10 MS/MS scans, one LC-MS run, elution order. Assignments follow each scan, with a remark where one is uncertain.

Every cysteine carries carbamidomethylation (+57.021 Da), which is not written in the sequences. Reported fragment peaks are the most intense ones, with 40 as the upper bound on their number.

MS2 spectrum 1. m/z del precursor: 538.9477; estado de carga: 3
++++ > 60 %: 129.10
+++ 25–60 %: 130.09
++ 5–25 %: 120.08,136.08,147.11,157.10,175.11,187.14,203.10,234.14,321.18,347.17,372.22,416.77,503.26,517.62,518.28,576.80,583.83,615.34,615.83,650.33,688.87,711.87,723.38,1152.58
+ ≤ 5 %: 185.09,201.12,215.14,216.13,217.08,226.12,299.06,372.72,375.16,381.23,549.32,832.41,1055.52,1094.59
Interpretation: TTMKPGGYKSEISSK isolated at M+1
Posterior probability: 99%
Residues whose order the peaks leave open: M3-K4, G6-K9, S10-I12
Annotated peaks: y1 +K at 147.11, y2 +S at 234.14, y3 +S at 321.18, y6 +SEI at 650.33, y10 at 1055.52, y11 +P at 1152.58, y11++ at 576.80, b2 +TT at 203.10, y1-H2O at 129.10, y1-NH3 at 130.09, y2-H2O at 216.13, b2-H2O at 185.09, a2 at 175.11, internal PGGY at 375.16, internal PGGYK at 503.26, Y immonium at 136.08

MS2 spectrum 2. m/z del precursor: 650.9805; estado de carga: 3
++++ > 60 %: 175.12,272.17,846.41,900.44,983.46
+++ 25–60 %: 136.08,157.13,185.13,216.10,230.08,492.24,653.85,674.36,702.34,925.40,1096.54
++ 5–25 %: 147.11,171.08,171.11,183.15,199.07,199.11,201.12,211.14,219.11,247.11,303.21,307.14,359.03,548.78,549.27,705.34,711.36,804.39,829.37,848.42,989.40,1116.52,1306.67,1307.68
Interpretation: TNQDADPLIHGDSQNAVR
Posterior probability: 75%
Annotated peaks: y1 +R at 175.12, y6 at 674.36, y8 +GD at 846.41, y9 +H at 983.46, y9++ at 492.24, y10 +I at 1096.54, y10++ at 548.78, y12 +PL at 1306.67, y12++ at 653.85, y13++ +D at 711.36, y15++ +DA at 804.39, b2 +TN at 216.10, b2-NH3 at 199.07, internal AV at 171.11, internal PL-CO at 183.15, internal PL at 211.14, y12 isotope at 1307.68

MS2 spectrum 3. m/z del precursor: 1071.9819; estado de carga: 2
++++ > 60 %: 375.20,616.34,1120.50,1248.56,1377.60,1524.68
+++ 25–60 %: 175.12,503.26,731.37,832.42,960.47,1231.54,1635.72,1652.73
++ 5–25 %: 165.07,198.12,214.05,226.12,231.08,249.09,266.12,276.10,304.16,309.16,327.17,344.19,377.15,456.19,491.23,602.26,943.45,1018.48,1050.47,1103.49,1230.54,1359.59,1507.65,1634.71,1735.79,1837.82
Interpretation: [Carbamyl]-KATM[Oxidation]QFEQCQTDLQAER
Posterior probability: 45%
Other possibilities: K[Carbamyl]ATM[Oxidation]QFEQCQTDLQAER - 45%
Too few site-determining ions to place the modification firmly.
Annotated peaks, assuming the first: y1 +R at 175.12, y2 +E at 304.16, y3 +A at 375.20, y4 +Q at 503.26, y5 +L at 616.34, y6 +D at 731.37, y7 +T at 832.42, y8 +Q at 960.47, y9 +C at 1120.50, y10 +Q at 1248.56, y11 +E at 1377.60, y12 +F at 1524.68, y13 +Q at 1652.73, b3 +[Carbamyl]-KAT at 344.19, b4 +M[Oxidation] at 491.23, y8-NH3 at 943.45, y9-NH3 at 1103.49, y10-H2O at 1230.54, y10-NH3 at 1231.54, y11-H2O at 1359.59, y12-NH3 at 1507.65, y13-H2O at 1634.71, y13-NH3 at 1635.72, b2-NH3 at 226.12, b3-NH3 at 327.17, b5-NH3 at 602.26, internal TM[Oxidation]-H2O at 231.08, internal TM[Oxidation] at 249.09, internal M[Oxidation]Q at 276.10, internal TM[Oxidation]Q at 377.15

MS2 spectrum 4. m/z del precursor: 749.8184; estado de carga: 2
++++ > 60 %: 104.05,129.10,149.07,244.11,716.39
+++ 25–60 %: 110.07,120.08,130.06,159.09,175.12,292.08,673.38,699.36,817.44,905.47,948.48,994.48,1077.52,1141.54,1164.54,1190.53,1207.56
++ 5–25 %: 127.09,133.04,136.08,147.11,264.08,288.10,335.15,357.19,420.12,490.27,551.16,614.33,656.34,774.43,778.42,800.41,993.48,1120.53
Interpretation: MCSGDMTPLK[Carbamyl]CR
Posterior probability: 90%
Precursor mass error: +1.7 ppm
Residues whose order the peaks leave open: M1-C2, G4-D5, P8-K10
Annotated peaks: y1 +R at 175.12, y2 +C at 335.15, y5 +PLK[Carbamyl] at 716.39, y6 +T at 817.44, y7 +M at 948.48, y9 +GD at 1120.53, y10 +S at 1207.56, b2 +MC at 292.08, b5 +SGD at 551.16, y5-NH3 at 699.36, y6-NH3 at 800.41, y10-NH3 at 1190.53, a2 at 264.08, internal CSGD at 420.12, M immonium at 104.05, C(cam) immonium at 133.04

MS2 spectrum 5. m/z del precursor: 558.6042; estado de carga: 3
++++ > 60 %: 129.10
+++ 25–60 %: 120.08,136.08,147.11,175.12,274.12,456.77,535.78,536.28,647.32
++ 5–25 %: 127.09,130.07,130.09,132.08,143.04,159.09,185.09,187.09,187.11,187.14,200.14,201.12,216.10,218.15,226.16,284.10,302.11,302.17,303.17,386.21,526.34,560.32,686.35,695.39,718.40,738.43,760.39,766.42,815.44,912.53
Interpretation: DWSQEDPREQLAAK isolated at M+1
Posterior probability: 90%
Residues whose order the peaks leave open: D1-W2, S3-D6, P7-A12
Annotated peaks: y1 +K at 147.11, y2 +A at 218.15, y8 at 912.53, y8++ at 456.77, y12++ at 686.35, b2 +DW at 302.11, y1-H2O at 129.10, y1-NH3 at 130.09, y2-H2O at 200.14, y2-NH3 at 201.12, b2-H2O at 284.10, a2 at 274.12, W immonium at 159.09

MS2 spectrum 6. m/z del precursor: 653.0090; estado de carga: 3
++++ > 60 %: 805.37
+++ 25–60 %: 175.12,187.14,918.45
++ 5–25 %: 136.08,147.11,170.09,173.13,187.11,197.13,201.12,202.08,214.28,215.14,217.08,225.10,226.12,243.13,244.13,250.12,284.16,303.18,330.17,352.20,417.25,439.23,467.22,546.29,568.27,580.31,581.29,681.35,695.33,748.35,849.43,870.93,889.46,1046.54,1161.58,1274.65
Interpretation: TIHSEIIDKIGSDEIER isolated at M+2
Posterior probability: 99%
Residues whose order the peaks leave open: T1-I2, S12-D13, I15-E16
Annotated peaks: y1 +R at 175.12, y3 +IE at 417.25, y4 +E at 546.29, y6 +SD at 748.35, y7 +G at 805.37, y8 +I at 918.45, y9 +K at 1046.54, y10 +D at 1161.58, y10++ at 581.29, y11 +I at 1274.65, y15++ at 870.93, b2 +TI at 215.14, b3 +H at 352.20, b4 +S at 439.23, b5 +E at 568.27, b6 +I at 681.35, b2-H2O at 197.13, a2 at 187.14, internal SE at 217.08, internal HS at 225.10, internal EI at 243.13, internal DK at 244.13, internal SEI at 330.17, internal IHSE at 467.22

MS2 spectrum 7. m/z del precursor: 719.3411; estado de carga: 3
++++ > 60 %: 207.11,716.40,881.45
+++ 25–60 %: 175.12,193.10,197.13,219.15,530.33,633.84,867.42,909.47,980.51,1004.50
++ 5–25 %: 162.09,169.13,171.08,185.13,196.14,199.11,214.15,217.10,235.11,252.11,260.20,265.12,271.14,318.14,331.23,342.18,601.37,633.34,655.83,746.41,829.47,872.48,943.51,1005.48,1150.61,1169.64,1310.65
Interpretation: FSTSNSDRDMANLDAAQALK isolated at M+1
Posterior probability: 70%
Other possibilities: FSTSN[Deamidated]SDRDMANLDAAQALK - 15%
The 1 Da shift has two readings: isotope or deamidation.
Annotated peaks, assuming the first: y2 +LK at 260.20, y3 +A at 331.23, y5 +AQ at 530.33, y6 +A at 601.37, y7 +D at 716.40, y8 +L at 829.47, y9 +N at 943.51, b2 +FS at 235.11, b2-H2O at 217.10, b3-H2O at 318.14, a2 at 207.11, internal AAQ at 271.14, internal AAQA at 342.18

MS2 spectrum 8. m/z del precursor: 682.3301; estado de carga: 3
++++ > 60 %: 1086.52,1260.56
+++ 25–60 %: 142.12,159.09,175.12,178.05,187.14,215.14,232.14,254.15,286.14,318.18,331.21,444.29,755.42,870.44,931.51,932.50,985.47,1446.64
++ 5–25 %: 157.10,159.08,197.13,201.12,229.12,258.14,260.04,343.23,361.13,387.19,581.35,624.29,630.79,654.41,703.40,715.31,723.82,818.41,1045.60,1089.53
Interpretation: unknown

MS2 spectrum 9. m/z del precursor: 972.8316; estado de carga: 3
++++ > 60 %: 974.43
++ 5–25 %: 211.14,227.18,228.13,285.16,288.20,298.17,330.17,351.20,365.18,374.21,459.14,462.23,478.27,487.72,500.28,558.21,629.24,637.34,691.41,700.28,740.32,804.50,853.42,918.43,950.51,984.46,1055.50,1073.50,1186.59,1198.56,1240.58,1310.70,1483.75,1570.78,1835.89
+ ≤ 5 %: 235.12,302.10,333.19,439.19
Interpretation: LGNPLYEETLDVSPSILVPHYDEGTR isolated at M+2
Posterior probability: 90%
Residues whose order the peaks leave open: L1-N3, P4-V12, P14-I16, Y21-D22, G24-R26
Annotated peaks: y3 +GTR at 333.19, y4 +E at 462.23, y6 +YD at 740.32, y7++ +H at 439.19, y8 +P at 974.43, y8++ at 487.72, y9 +V at 1073.50, y10 +L at 1186.59, y13 +PSI at 1483.75, y14 +S at 1570.78, b3 +LGN at 285.16, y9-H2O at 1055.50, b4-NH3 at 365.18, b5-NH3 at 478.27, internal PL at 211.14, internal IL at 227.18, internal PH at 235.12, internal PSI at 298.17, internal DEG at 302.10, internal TLD at 330.17, internal PLY at 374.21

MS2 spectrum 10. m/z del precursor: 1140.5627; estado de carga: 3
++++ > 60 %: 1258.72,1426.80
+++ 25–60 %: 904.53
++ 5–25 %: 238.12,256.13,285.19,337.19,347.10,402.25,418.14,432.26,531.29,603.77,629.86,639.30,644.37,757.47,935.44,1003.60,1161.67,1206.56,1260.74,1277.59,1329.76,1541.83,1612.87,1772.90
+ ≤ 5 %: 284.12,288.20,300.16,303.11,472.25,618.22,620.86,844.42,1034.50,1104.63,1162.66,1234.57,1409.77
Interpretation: IK[Carbamyl]FLDDCVGDAVEAACADPAPGTVFLLENLR
Posterior probability: 75%
Other possibilities: [Carbamyl]-IKFLDDCVGDAVEAACADPAPGTVFLLENLR - 10%
Too few site-determining ions to place the modification firmly.
Annotated peaks, assuming the first: y2 +LR at 288.20, y3 +N at 402.25, y4 +E at 531.29, y5 +L at 644.37, y6 +L at 757.47, y7 +F at 904.53, y8 +V at 1003.60, y9 +T at 1104.63, y10 +G at 1161.67, y11 +P at 1258.72, y11++ at 629.86, y12 +A at 1329.76, y13 +P at 1426.80, y14 +D at 1541.83, y15 +A at 1612.87, y16 +C at 1772.90, b2 +IK[Carbamyl] at 285.19, b3 +F at 432.26, b7 at 935.44, b8 +V at 1034.50, b10 +GD at 1206.56, b10++ at 603.77, b11 +A at 1277.59, b11++ at 639.30, y11-H2O++ at 620.86, y13-NH3 at 1409.77, internal PGT-H2O at 238.12, internal PGT at 256.13, internal ADP at 284.12, internal AVE at 300.16, internal AAC at 303.11, internal CAD at 347.10, internal ACAD at 418.14

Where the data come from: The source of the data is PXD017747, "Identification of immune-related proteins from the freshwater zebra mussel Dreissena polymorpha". The biological source of the sample is Dreissena polymorpha. The study looks for immune proteins of the zebra mussel Dreissena polymorpha by exposing pooled hemolymph ex vivo for 4 h to the protozoan Cryptosporidium parvum or to RNA poly I:C (a virus mimic), against unexposed controls. Hemocytes and plasma were analysed separately by label-free shotgun proteomics, with five replicates per condition and compartment. The digest was prepared with trypsin. Which instrument? Q Exactive HF.